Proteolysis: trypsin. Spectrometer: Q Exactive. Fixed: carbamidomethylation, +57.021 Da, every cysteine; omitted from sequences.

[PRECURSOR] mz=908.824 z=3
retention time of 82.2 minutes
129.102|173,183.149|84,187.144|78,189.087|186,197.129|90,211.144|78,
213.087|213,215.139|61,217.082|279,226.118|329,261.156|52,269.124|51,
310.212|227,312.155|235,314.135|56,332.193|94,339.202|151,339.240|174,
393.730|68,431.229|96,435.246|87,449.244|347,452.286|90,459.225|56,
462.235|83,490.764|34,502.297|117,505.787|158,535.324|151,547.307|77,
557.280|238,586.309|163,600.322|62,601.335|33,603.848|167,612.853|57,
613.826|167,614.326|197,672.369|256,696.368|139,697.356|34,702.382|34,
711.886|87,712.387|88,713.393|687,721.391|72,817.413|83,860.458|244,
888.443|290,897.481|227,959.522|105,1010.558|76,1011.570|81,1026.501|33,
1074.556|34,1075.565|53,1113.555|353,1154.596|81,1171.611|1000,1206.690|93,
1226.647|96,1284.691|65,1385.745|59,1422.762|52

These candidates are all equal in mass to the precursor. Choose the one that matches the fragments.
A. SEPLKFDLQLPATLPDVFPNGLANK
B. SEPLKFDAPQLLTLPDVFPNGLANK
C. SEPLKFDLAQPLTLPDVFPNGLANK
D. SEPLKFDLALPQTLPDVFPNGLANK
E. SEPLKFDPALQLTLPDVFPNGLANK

The answer is B, SEPLKFDAPQLLTLPDVFPNGLANK. Number of matched b and y ions: 15 for A, 20 for B, 17 for C, 15 for D and 17 for E.

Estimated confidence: 99%
Assigned peaks: {"y11": 1171.611, "y7": 713.393, "b10": 1113.555, "internal PQ": 226.118, "b8": 888.443, "b2": 217.082, "internal PLKFDA": 672.369, "y8": 860.458, "b10^2": 557.280, "internal PDV": 312.155, "internal PD": 213.087, "b11^2 iso1": 614.326, "a2": 189.087, "internal PLK": 339.240, "y1-H2O": 129.102, "b11^2": 613.826, "y11^2": 586.309, "internal PQL": 339.202, "y7-NH3": 696.368, "y5": 502.297, "y9": 959.522, "b11": 1226.647, "y3": 332.193, "internal PQLL": 452.286, "internal LT-H2O": 197.129, "b13-NH3^2": 712.387, "b13-H2O^2": 711.886, "internal PL-CO": 183.149, "internal KFDA": 462.235, "b7": 817.413, "y11-NH3": 1154.596, "internal LT-CO": 187.144, "internal PL": 211.144, "y12": 1284.691, "internal LT": 215.139, "y13": 1385.745, "internal PDVF": 459.225, "b3": 314.135, "b13-H2O": 1422.762, "y2": 261.156, "internal PNG": 269.124, "y10": 1074.556, "b6": 702.382, "internal PLKFD": 601.335}